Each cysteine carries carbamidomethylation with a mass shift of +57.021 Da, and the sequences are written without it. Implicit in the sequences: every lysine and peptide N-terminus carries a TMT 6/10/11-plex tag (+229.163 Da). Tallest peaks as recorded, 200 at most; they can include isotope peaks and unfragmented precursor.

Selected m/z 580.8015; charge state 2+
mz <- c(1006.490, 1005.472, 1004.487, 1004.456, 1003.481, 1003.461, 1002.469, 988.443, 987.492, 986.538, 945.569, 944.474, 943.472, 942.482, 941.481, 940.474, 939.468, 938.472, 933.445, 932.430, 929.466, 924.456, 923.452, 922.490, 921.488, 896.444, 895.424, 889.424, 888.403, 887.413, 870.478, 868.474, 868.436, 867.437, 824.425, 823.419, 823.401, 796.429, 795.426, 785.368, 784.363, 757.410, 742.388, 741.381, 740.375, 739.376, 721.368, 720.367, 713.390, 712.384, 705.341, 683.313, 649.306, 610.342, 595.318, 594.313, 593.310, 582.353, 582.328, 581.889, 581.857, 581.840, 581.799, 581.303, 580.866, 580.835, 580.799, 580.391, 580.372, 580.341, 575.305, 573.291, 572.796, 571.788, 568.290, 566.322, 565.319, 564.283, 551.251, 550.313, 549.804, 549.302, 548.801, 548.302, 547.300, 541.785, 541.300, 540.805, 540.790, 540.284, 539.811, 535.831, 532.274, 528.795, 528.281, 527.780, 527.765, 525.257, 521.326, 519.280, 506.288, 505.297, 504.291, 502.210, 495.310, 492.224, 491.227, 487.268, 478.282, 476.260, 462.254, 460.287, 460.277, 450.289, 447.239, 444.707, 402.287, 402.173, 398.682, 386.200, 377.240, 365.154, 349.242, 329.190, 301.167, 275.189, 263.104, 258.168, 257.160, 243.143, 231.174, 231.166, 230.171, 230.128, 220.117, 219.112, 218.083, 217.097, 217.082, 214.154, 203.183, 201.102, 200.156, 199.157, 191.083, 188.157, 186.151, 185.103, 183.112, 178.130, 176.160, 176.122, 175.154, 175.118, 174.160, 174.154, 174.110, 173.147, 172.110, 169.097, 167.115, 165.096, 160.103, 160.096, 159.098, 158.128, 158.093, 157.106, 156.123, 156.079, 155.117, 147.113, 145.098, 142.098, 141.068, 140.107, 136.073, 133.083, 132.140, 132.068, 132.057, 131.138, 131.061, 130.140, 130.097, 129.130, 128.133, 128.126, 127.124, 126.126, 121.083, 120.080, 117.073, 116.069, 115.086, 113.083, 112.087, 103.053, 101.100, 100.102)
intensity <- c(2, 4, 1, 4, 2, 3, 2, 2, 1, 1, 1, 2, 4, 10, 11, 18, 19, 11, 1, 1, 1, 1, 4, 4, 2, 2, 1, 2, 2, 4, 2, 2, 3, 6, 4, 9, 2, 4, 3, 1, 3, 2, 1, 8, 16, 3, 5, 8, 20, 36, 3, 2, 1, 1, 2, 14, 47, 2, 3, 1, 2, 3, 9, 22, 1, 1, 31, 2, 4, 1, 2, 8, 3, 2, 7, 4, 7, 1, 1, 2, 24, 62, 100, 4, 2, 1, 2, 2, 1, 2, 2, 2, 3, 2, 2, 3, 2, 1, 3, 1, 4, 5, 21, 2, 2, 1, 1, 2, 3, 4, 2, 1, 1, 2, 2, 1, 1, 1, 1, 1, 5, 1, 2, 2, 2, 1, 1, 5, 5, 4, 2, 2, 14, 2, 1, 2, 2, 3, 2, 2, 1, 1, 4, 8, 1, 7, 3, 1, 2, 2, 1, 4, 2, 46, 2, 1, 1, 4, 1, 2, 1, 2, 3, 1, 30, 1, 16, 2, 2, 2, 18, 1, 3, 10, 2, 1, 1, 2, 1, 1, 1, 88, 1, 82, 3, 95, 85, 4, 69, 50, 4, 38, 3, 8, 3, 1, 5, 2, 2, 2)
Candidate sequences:
1. FTDFM(+15.99)VR, 98%
Mods: oxidation on M5
Theoretical neutral mass: 1159.5899 Da
Matched intensity: 72%
Neutral mass: 1159.588 Da
Peak identities:
112.087: R-NH3 immonium
120.080: F immonium
121.083: F immonium+i
126.126: tag reporter
127.124: tag reporter
128.126: tag reporter
128.133: tag reporter
129.130: tag reporter
130.140: tag reporter
131.138: tag reporter
132.140: tag reporter+i
157.106: y1-H2O
158.093: y1-NH3
175.118: y1
176.122: y1+i
230.171: tag ion
231.174: tag ion+i
257.160: y2-NH3
349.242: a1
377.240: b1
450.289: a2
460.277: b2-H2O
478.282: b2
504.291: y4-CH4SO
505.297: y4-CH4SO+i
548.801: p-CH4SO^2
549.302: p-CH4SO^2+i
549.804: p-CH4SO^2+2i
565.319: a3
566.322: a3+i
568.290: y4
571.788: p-H2O^2
575.305: b3-H2O
580.799: p^2
581.303: p^2+i
581.799: p^2+2i
593.310: b3
594.313: b3+i
595.318: b3+2i
683.313: y5
712.384: a4
713.390: a4+i
720.367: y6-CH4SO
721.368: y6-CH4SO+i
740.375: b4
741.381: b4+i
742.388: b4+2i
784.363: y6
785.368: y6+i
823.419: b5-CH4SO
824.425: b5-CH4SO+i
887.413: b5

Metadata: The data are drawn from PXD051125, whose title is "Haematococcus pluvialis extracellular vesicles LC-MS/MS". Sample conditions: organism: Haematococcus pluvialis; material: extracellular vesicles from culture medium; treatment: high light (350 µmol/m2/s) and sodium acetate (45 mM) stress; extract: exosome protein extraction kit, tryptic peptides; method: TMT labelling, HPLC fractionation, LC-MS/MS. Peptides were produced with trypsin as the protease.